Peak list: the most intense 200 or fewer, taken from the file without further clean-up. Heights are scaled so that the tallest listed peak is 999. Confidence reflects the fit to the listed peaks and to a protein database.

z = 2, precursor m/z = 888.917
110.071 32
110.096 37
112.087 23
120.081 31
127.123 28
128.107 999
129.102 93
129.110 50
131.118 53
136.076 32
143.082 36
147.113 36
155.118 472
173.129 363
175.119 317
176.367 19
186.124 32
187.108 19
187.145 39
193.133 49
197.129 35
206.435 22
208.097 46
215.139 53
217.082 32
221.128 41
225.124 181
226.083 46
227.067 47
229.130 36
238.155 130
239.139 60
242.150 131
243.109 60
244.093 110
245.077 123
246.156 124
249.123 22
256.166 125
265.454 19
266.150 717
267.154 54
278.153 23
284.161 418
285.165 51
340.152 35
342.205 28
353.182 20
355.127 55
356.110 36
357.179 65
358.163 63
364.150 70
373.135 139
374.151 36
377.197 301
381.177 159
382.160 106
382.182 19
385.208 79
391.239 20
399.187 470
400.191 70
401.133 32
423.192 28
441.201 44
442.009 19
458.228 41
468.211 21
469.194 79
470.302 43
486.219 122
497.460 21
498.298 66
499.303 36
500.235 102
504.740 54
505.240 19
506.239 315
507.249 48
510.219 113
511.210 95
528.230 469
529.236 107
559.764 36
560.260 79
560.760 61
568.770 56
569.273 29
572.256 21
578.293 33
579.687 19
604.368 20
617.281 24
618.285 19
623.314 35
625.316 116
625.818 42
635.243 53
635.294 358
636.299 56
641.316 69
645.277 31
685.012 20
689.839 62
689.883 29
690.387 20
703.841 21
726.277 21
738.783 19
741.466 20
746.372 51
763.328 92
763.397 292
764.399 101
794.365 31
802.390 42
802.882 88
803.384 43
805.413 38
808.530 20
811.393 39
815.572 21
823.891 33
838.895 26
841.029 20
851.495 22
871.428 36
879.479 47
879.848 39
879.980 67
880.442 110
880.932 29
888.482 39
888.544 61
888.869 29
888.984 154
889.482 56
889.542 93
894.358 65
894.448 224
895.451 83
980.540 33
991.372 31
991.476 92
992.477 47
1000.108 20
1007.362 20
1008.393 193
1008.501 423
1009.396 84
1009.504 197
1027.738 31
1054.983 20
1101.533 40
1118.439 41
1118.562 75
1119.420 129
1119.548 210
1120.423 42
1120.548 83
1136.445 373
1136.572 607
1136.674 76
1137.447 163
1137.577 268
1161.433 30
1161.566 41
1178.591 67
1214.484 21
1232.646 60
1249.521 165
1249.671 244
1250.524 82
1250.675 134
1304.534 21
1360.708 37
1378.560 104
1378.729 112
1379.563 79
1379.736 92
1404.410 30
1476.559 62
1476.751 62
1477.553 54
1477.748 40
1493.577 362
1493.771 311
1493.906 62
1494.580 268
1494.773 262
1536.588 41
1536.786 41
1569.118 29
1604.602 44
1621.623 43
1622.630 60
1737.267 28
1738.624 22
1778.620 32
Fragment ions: 175.12 -> y1 +R, 246.16 -> y2 +A, 377.20 -> y3 +M, 506.24 -> y4 +E, 504.74 -> y8++, 284.16 -> b2 +[Acetyl]-LQ, 399.19 -> b3 +D, 528.23 -> b4 +E, 641.32 -> b5 +I, 229.13 -> y2-NH3, 559.76 -> y9-H2O++, 266.15 -> b2-H2O, 381.18 -> b3-H2O, 382.16 -> b3-NH3, 510.22 -> b4-H2O, 128.11 -> a1, 256.17 -> a2, 500.24 -> a4, 340.15 -> int DEI-H2O, 355.13 -> int QDE-H2O, 358.16 -> int DEI, 373.14 -> int QDE, 374.15 -> int QNM, 486.22 -> int QDEI, 112.09 -> imm(R-NH3), 129.11 -> a1 isotope, 267.15 -> b2-H2O isotope, 285.17 -> b2 isotope, 382.18 -> b3-H2O isotope, 400.19 -> b3 isotope, 505.24 -> y8++ isotope, 529.24 -> b4 isotope
Potential peptides:
1. [Acetyl]-LQDEIQNMKEEMAR (confidence 99%)
Modifications: acetylation on the N-terminus
Monoisotopic mass: 1775.8182 Da
Cleavages seen: 9 of 13
Protein: Vimentin (VIM, P08670)
Location: 365-378
Stretches of unproven order: L1-Q2, N7-E10

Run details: Sample organism: Homo sapiens. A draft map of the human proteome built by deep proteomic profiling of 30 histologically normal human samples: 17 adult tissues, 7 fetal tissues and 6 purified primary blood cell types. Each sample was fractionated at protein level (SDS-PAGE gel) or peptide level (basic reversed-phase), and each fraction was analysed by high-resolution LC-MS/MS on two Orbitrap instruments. Conditions of this sample: clinical group: histologically normal; time: adult; material: lung; extract: SDS-PAGE gel protein fractionation; method: gel fractionation, LTQ Orbitrap Elite; fraction: 13. The protease here was trypsin. The spectra were recorded with HCD fragmentation.